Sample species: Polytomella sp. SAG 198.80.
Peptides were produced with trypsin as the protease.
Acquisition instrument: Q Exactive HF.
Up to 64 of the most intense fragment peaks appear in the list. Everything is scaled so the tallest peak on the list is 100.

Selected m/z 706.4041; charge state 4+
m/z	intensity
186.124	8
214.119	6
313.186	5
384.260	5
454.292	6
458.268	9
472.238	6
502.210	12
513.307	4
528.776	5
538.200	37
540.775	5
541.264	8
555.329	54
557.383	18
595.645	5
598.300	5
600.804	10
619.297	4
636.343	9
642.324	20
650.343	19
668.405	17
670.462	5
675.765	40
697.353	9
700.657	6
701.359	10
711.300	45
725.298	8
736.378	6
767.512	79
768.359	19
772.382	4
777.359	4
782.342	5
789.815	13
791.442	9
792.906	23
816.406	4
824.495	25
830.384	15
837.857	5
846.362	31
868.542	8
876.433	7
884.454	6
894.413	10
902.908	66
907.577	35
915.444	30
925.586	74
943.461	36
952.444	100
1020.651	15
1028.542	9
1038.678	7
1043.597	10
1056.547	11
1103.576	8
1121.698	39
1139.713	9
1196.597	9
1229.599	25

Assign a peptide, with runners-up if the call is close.
KEEDKAEILSGVLDGVTLGTPIAIVVR, probability 99%

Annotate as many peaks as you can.
384.260 (y7++) | 454.292 (y9-H2O++) | 472.238 (b8++) | 502.210 (b4) | 528.776 (b9++) | 557.383 (y5) | 595.645 (b17+++) | 600.804 (b11++) | 650.343 (b12++) | 670.462 (y6) | 701.359 (b6) | 767.512 (y7) | 792.906 (b15++) | 830.384 (b7) | 884.454 (b17-NH3++) | 907.577 (y9-H2O) | 925.586 (y9) | 943.461 (b8) | 1020.651 (y10-H2O) | 1028.542 (b20++) | 1038.678 (y10) | 1056.547 (b9) | 1121.698 (y11-H2O) | 1139.713 (y11)